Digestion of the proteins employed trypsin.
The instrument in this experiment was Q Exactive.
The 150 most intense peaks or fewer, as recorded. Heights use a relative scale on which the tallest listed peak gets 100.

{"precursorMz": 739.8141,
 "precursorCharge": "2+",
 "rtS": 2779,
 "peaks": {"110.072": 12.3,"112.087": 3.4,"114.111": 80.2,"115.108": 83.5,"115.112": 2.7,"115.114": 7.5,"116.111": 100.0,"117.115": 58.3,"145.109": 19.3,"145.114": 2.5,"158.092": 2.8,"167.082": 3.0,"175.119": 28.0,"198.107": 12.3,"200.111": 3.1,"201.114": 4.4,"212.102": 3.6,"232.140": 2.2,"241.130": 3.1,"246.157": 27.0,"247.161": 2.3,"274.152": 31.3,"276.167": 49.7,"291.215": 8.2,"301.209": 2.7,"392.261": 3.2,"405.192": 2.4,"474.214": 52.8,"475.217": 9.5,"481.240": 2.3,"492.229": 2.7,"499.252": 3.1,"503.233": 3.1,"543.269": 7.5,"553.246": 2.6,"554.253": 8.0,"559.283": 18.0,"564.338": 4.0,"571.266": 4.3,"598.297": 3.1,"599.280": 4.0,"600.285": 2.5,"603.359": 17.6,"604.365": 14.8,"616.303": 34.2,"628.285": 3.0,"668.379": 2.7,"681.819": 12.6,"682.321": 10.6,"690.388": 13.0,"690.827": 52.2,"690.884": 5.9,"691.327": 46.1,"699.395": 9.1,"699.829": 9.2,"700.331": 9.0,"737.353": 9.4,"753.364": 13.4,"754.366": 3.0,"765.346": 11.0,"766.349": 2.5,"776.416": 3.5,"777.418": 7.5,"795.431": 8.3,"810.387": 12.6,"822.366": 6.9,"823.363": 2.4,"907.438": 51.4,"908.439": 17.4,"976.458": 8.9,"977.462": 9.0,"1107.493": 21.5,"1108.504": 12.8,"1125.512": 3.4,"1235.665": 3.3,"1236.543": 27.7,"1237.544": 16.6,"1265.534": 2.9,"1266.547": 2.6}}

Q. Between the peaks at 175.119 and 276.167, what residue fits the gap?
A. gap=101.048; residue=threonine (T); residue mass=101.048

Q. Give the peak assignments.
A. tag reporter at 116.111 | tag reporter at 115.108 | tag reporter at 114.111 | tag reporter at 117.115 | b3-H3PO4 at 474.214 | prec-H3PO4++ at 690.827 | y9 at 907.438 | y2 at 276.167 | prec-H3PO4++ M+1 at 691.327 | y6 at 616.303 | b1 at 274.152 | y1 at 175.119 | a1 at 246.157 | y11-H3PO4 at 1107.493 | intact tag at 145.109 | y5 at 559.283 | y9 M+1 at 908.439 | y7 at 753.364 | y11-H3PO4 M+1 at 1108.504 | y8 at 810.387 | H immonium at 110.072 | b6-H3PO4 at 765.346 | b3-H3PO4 M+1 at 475.217 | y11-H3PO4++ at 554.253 | tag reporter at 115.114 | b7-H3PO4 at 822.366 | b4-H3PO4 at 571.266 | y6-NH3 at 599.280 | int(GPG) at 212.102 | R-NH3 immonium at 112.087 | y6-H2O at 598.297 | int(PGHGPG) at 503.233 | y7 M+1 at 754.366 | b5-H3PO4 at 628.285 | y1-NH3 at 158.092 | tag reporter at 115.112 | b10-H3PO4++ at 553.246 | y6-NH3 M+1 at 600.285 | b6-H3PO4 M+1 at 766.349 | b2 at 405.192 | b7-H3PO4 M+1 at 823.363 | a1 M+1 at 247.161

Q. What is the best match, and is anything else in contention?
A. [+144.1021]-EMS[+79.9663]PGHGPGETR, secure, 99%

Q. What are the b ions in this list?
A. b1 and b2.